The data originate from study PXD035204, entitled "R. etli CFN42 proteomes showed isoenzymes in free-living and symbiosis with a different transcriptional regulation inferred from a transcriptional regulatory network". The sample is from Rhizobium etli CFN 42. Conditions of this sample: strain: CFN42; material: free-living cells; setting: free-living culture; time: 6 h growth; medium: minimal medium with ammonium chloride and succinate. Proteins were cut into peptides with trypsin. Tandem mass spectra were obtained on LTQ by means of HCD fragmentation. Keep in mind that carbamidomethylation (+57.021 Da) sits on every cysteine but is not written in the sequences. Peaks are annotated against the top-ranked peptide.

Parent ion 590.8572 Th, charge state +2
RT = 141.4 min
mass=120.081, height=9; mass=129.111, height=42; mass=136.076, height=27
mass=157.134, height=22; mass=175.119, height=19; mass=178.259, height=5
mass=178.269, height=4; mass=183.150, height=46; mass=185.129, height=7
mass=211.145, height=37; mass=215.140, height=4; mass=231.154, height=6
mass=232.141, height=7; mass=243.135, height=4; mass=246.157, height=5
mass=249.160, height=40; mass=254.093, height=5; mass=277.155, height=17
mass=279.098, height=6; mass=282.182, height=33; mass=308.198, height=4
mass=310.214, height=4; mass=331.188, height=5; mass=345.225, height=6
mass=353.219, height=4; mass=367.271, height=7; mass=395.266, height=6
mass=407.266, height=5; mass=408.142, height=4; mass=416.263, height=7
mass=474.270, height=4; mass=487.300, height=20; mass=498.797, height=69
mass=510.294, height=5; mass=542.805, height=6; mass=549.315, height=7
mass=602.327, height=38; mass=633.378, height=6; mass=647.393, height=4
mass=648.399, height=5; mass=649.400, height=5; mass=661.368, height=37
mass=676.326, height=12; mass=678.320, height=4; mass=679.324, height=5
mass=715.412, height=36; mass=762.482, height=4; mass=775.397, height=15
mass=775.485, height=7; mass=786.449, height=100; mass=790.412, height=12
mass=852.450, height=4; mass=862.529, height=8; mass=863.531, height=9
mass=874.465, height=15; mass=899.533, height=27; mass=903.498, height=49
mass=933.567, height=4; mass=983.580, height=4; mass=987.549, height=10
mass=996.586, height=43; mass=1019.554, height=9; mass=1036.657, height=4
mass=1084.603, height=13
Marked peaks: 175.12 -> y1; 232.14 -> y2; 345.23 -> y3; 416.26 -> y4; 487.30 -> y5; 602.33 -> y6; 715.41 -> y7; 786.45 -> y8; 899.53 -> y9; 996.59 -> y10; 498.80 -> y10(2+); 185.13 -> b2; 282.18 -> b3; 395.27 -> b4; 157.13 -> a2; 367.27 -> a4; 183.15 -> int. IP-28; 211.15 -> int. IP; 510.29 -> int. PLAID
Peptide call: AIPLAIDAALGR - high, 99%
Explained intensity: 54%
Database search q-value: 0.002
Organism: Rhizobium etli
Precursor neutral mass: 1179.700 Da
Specificity: one end was not made by the enzyme